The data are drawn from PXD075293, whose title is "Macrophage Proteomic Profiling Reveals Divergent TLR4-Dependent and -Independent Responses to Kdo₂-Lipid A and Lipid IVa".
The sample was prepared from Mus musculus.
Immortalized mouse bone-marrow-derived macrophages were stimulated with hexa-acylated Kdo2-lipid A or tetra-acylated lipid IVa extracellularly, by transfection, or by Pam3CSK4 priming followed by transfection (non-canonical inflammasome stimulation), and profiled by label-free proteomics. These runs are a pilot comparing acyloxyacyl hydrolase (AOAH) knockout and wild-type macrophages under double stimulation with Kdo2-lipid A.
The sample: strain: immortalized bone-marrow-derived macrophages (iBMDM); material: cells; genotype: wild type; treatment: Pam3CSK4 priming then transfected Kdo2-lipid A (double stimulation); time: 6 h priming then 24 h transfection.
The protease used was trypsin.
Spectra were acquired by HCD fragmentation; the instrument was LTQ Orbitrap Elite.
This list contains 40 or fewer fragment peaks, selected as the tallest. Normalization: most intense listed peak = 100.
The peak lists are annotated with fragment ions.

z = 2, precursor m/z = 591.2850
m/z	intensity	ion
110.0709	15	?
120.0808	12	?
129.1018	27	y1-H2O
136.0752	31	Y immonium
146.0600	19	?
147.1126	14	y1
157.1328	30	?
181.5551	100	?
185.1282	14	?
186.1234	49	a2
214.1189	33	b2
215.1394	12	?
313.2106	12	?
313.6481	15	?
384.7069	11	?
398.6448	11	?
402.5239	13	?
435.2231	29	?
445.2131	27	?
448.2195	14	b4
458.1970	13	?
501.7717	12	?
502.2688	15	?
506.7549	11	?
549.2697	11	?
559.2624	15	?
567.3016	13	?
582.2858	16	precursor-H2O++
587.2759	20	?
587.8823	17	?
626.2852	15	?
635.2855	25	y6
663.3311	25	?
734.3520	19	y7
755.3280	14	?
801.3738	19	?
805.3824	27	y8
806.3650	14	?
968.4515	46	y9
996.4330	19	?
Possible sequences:
- (cam)-GVYAVGDVC(cam)GK	moderate
Neutral mass: 1180.555 Da